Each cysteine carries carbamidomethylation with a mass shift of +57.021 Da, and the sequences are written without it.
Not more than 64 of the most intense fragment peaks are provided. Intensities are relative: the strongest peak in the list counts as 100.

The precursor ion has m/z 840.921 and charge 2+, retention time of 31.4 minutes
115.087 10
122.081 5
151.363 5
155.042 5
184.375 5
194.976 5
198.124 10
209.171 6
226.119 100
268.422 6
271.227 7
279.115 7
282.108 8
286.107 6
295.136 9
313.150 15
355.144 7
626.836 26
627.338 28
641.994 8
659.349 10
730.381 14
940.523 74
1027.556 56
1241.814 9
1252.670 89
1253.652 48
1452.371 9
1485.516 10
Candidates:
#1 DSPQPQSPLAQVQER as its M+1 isotope, probability 90%
Chemical formula: C70H114N22O26
Monoisotopic mass: 1678.8275 Da
Bonds covered: 5 of 14
Protein: Protein FAM170A (FAM170A, A1A519)
Species: Homo sapiens
Order not shown by the fragments: D1-Q4, P5-Q6, P8-L9, Q11-R15
Annotation: 198.124 is int PQ-CO | 226.119 is int PQ | 282.108 is b3-H2O | 313.150 is int SPQ | 626.836 is y11²⁺ | 627.338 is y11²⁺ 13C | 659.349 is y5 | 730.381 is y6 | 940.523 is y8 | 1027.556 is y9 | 1252.670 is y11

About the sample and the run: Species of origin: Homo sapiens. The digestion used trypsin. Ions fragmented via HCD.